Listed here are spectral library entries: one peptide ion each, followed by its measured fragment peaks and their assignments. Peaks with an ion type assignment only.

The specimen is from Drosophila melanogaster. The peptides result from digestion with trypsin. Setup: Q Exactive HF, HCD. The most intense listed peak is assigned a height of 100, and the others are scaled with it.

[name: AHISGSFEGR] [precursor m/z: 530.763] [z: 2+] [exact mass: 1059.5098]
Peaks
86.097, Intensität 11 [L/I immonium]
110.072, Intensität 10 [H immonium]
175.119, Intensität 6 [y1]
181.109, Intensität 17 [a2]
209.104, Intensität 100 [b2]
223.156, Intensität 3 [internal HI-CO]
232.140, Intensität 9 [y2]
251.151, Intensität 4 [internal HI]
322.188, Intensität 24 [b3]
495.248, Intensität 8 [y9(2+)]
595.287, Intensität 3 [y5]
652.304, Intensität 13 [y6]
739.338, Intensität 75 [y7]
852.423, Intensität 69 [y8]
$$$$
Confidence in the match: 0.99

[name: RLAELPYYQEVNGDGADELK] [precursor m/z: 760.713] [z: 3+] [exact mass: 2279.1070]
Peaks
292.131, Intensität 10 [internal YQ]
340.709, Intensität 7 [b6(2+)]
421.174, Intensität 7 [internal YQE]
470.274, Intensität 11 [b4]
504.271, Intensität 5 [y4]
552.249, Intensität 6 [internal PYYQ]
555.368, Intensität 6 [a5]
583.358, Intensität 56 [b5]
632.324, Intensität 29 [y6]
747.358, Intensität 10 [y7]
804.379, Intensität 23 [y8]
815.487, Intensität 20 [a7]
843.477, Intensität 100 [b7]
918.416, Intensität 58 [y9]
1000.476, Intensität 6 [y10-NH3]
1006.540, Intensität 40 [b8]
1017.494, Intensität 30 [y10]
1128.505, Intensität 8 [y11-H2O]
1134.599, Intensität 19 [b9]
1146.536, Intensität 17 [y11]
1245.617, Intensität 11 [b10-H2O]
1257.551, Intensität 9 [y12-NH3]
1263.653, Intensität 26 [b10]
1274.583, Intensität 8 [y12]
$$$$
Confidence in the match: 0.99